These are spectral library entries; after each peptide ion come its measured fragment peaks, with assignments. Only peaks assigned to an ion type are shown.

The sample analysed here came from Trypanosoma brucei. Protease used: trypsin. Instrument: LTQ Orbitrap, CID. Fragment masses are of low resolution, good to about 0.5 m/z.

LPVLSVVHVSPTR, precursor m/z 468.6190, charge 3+
> 431.13 100 y12^3+
> 597.55 52 y11^2+
> 547.99 31 y10^2+
> 646.11 25 y12^2+
> 423.17 9 b4 or b8^2+
> 460.32 8 y4
> 559.35 7 y5
> 348.87 6 y6^2+
> 491.25 4 y9^2+
> 211.12 3 b2
Assignment confidence: 0.99

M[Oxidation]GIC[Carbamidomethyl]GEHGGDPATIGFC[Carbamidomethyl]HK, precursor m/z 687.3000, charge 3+
> 515.85 100 y9^2+ or b10^2+
> 648.24 71 y5
> 1030.33 69 b10
> 872.26 63 y16^2+
> 641.39 24 b13-H2O^2+
> 630.40 24 y12^2+
> 599.91 19 b12^2+
> 792.00 18 y15^2+
> 591.20 17 y4
> 761.46 17 y6
> 650.33 16 b13^2+
> 862.32 13 y7
> 762.50 11 y6 isotope
> 318.22 9 b3
> 928.50 8 y17^2+
Assignment confidence: 0.99

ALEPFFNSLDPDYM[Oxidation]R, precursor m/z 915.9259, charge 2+
> 759.56 100 y12^2+
> 697.31 43 y5
> 812.27 25 y6
> 813.45 10 y6 isotope
> 1134.31 10 b10
> 1273.58 9 y10
> 1126.38 8 y9
> 1019.41 7 b9
> 823.95 6 y13^2+
> 698.34 6 y5 isotope
> 1012.35 6 y8
> 1517.77 5 y12
> 1001.39 5 b9-H2O
> 802.22 5 b7-NH3
> 1127.39 5 y9 isotope
> 485.30 3 y3
> 705.47 3 b6
> 1020.28 2 b9 isotope
> 1509.56 2 b13
> 1518.96 1 y12 isotope
Assignment confidence: 0.99

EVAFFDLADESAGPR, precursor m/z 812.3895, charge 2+
> 731.40 100 y7
> 1177.59 67 y11
> 802.30 66 y8
> 329.27 57 y3
> 616.38 50 y6
> 487.39 49 y5
> 1030.45 46 y10
> 691.39 37 b6-H2O
> 698.32 35 y13^2+
> 915.49 34 y9
> 1137.33 22 b10
> 875.33 22 b8-H2O
> 1224.46 20 b11
> 893.41 18 b8
> 1277.48 17 b12-H2O
> 1395.50 16 y13
> 1352.36 16 b13
> 1295.56 15 b12
> 1119.43 13 b10-H2O
> 709.27 13 b6
> 1008.35 10 b9
> 576.07 10 b5-H2O
> 1178.56 9 y11 isotope
> 400.34 9 y4
> 1324.74 9 y12
> 1031.46 9 y10 isotope
> 916.58 7 y9 isotope
> 429.35 7 b4-H2O
> 1476.60 6 y14-H2O
> 710.25 6 b6 isotope
Assignment confidence: 0.99

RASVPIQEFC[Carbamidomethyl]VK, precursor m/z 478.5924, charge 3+
> 682.46 100 y5
> 414.33 98 b4
> 810.48 61 y6
> 624.46 59 b6
> 405.88 59 y6^2+
> 376.75 42 b7^2+
> 441.37 39 b8^2+
> 312.55 37 b6^2+
> 553.39 27 y4
> 511.05 26 y8^2+
> 811.32 17 y6 isotope
> 415.30 16 b4 isotope
> 432.33 10 b8-H2O^2+
> 554.38 9 y4 isotope
> 472.81 7 p-H2O^3+
> 625.60 7 b6 isotope
Assignment confidence: 0.99